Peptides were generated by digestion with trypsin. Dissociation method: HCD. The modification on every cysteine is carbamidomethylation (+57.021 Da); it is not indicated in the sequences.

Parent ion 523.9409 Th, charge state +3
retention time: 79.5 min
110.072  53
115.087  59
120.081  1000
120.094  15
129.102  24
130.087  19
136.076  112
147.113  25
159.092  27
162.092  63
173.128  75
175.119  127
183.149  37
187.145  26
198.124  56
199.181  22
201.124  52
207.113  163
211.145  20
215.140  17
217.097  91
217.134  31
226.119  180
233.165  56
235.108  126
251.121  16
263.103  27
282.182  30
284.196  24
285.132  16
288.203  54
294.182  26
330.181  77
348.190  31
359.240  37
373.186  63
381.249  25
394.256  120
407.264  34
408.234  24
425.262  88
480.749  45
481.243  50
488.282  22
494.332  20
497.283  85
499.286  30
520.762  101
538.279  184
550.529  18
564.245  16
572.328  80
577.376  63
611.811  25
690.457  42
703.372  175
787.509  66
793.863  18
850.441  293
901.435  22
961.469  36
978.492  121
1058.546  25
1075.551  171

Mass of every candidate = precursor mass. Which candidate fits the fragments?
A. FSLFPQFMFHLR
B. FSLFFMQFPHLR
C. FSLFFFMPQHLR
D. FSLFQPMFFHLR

FSLFPQFMFHLR, choice A. b and y ions that find a matching peak: 12 for A, 9 for B, 8 for C and 10 for D.

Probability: 99%
Assignments: {"175.119": "y1+", "288.203": "y2+", "425.262": "y3+", "572.328": "y4+", "703.372": "y5+", "850.441": "y6+", "978.492": "y7+", "1075.551": "y8+", "538.279": "y8++", "611.811": "y9++", "235.108": "b2+", "348.190": "b3+", "408.234": "y3-NH3+", "961.469": "y7-NH3+", "481.243": "y7-NH3++", "217.097": "b2-H2O+", "330.181": "b3-H2O+", "207.113": "a2+", "173.128": "int(SL-CO)", "198.124": "int(PQ-CO)", "201.124": "int(SL)", "226.119": "int(PQ)", "373.186": "int(FPQ)", "110.072": "Imm-H", "120.081": "Imm-F"}